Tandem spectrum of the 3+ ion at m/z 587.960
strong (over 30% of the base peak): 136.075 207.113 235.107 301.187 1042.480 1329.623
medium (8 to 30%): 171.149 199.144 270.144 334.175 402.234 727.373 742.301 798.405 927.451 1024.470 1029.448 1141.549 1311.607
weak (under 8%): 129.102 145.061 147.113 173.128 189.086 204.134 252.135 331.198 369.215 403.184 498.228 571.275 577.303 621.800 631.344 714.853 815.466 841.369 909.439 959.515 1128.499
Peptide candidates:
* AYVVSTVDEASTHTPGK 0.99
Mods: none
Calculated monoisotopic mass: 1760.8581 Da
Backbone bonds with an ion: 13 of 16
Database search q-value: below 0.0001
From protein: rRNA biogenesis protein RRP5 (SMACR_00089, A0A8S8ZGI9)
Position in protein: 229-245
Organism: Sordaria macrospora
Residues the ladder does not order: A1-Y2, S11-H13
Assignments:
147.113	y1
204.134	y2
301.187	y3
402.234	y4
727.373	y7
798.405	y8
927.451	y9
1042.480	y10
1141.549	y11
571.275	y11(2+)
621.800	y12(2+)
1329.623	y13
714.853	y14(2+)
235.107	b2
334.175	b3
129.102	y1-18
909.439	y9-18
1024.470	y10-18
1311.607	y13-18
207.113	a2
171.149	int VV-28
189.086	int ST
199.144	int VV
403.184	int STVD
136.075	imm Y

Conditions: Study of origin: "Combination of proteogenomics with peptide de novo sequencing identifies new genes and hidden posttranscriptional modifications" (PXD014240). The biological source of the sample is Sordaria macrospora. Conditions of this sample: strain: R19027 (wild type); genotype: wild type; genome: PRJNA391581; material: mycelium; time: 7 days; medium: BMM liquid medium; method: trypsin digestion, pH 8. Digestion: trypsin.